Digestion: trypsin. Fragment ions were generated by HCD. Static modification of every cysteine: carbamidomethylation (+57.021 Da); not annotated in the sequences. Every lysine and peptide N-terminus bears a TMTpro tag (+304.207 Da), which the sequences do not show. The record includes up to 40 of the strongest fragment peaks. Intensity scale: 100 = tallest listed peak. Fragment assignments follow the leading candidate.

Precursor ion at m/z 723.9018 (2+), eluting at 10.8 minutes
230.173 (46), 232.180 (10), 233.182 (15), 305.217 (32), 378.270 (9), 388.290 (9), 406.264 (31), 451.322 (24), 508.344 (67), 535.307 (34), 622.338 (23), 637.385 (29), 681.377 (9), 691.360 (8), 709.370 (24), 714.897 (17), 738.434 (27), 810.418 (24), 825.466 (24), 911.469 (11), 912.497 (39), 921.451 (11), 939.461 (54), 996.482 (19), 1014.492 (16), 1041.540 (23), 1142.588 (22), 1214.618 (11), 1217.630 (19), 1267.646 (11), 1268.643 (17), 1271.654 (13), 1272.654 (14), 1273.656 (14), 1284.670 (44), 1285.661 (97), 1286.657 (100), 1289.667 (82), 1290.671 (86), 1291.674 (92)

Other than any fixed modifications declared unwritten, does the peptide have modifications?
None.

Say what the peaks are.
451.322 [y1+ +K]; 508.344 [y2+ +G]; 637.385 [y3+ +E]; 738.434 [y4+ +T]; 825.466 [y5+ +S]; 912.497 [y6+ +S]; 1041.540 [y7+ +E]; 406.264 [b1+ +T]; 535.307 [b2+ +E]; 622.338 [b3+ +S]; 709.370 [b4+ +S]; 810.418 [b5+ +T]; 939.461 [b6+ +E]; 996.482 [b7+ +G]; 691.360 [b4-H2O+]; 921.451 [b6-H2O+]; 378.270 [a1+]; 681.377 [a4+]; 911.469 [a6+]; 714.897 [parent-H2O++]; 305.217 [intact tag]

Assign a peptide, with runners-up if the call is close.
TESSTEGK
Confidence: 0.99

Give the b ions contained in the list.
b1, b2, b3, b4, b5, b6 and b7.

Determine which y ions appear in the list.
y1, y2, y3, y4, y5, y6 and y7.

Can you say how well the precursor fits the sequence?
m/z calculated: 723.9002. Resulting error: +2.2 ppm.

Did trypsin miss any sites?
Zero missed sites.